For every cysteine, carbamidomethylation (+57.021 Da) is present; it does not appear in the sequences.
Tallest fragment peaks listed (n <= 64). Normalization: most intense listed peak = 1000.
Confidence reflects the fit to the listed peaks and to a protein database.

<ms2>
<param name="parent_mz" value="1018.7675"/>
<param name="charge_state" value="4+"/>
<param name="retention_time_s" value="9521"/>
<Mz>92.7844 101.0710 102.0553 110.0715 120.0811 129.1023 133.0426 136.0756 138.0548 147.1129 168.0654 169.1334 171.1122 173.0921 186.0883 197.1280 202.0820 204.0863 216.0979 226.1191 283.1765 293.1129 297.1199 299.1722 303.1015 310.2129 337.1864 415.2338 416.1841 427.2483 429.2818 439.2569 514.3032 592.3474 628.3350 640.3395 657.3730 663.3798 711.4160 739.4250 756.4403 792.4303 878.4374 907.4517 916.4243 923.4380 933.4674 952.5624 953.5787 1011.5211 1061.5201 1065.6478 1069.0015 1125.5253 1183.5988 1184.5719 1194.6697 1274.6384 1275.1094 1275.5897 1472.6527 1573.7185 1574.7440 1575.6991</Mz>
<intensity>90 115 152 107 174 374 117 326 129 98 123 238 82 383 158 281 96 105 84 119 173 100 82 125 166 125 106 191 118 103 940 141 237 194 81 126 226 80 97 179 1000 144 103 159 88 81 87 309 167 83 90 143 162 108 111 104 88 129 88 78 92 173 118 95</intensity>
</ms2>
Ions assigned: y1 (147.1129), y4 (429.2818), y5 (592.3474), y6 (663.3798), y7 (792.4303), y8 (907.4517), y10 (1183.5988), y12 (1472.6527), y13 (1573.7185), y18++ (1069.0015), y19++ (1125.5253), y22++ (1274.6384), b6 (657.3730), b7 (756.4403), b8++ (427.2483), b9 (952.5624), b10 (1065.6478), b11 (1194.6697), y1-H2O (129.1023), b2-NH3 (226.1191), b6-NH3 (640.3395), b7-NH3 (739.4250), internal-VP-CO (169.1334), internal-GL (171.1122), internal-QG (186.0883), internal-VP (197.1280), internal-NS (202.0820), internal-SQ (216.0979), internal-PGK (283.1765), internal-YE (293.1129), internal-GQL (299.1722), internal-LVP (310.2129), internal-PFGL (415.2338), internal-PVLE (439.2569), internal-PFGLV (514.3032), imm. Q (101.0710), imm. E (102.0553), imm. F (120.0811), imm. C(cam) (133.0426), imm. Y (136.0756)
Call: KNPFGLVPVLENSQGQLIYESAITCEYLDEAYPGKK as its M+1 isotope
Confidence: 90%
Formula: C184H284N44O58S
Monoisotopic mass: 4070.0347 Da
Intensity explained: 74%
Cleavages seen: 18 of 35
From protein: Glutathione S-transferase omega-1 (GSTO1, P78417)
Protein positions: 66-101
Species: Homo sapiens
Residues the ladder does not order: K1-L6, N12-Q14, G15-L17, Y19-I23, C25-E26, Y27-L28, P33-K35

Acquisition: The sample material stems from Homo sapiens. Protease for the digest: trypsin. The method of fragmentation was HCD.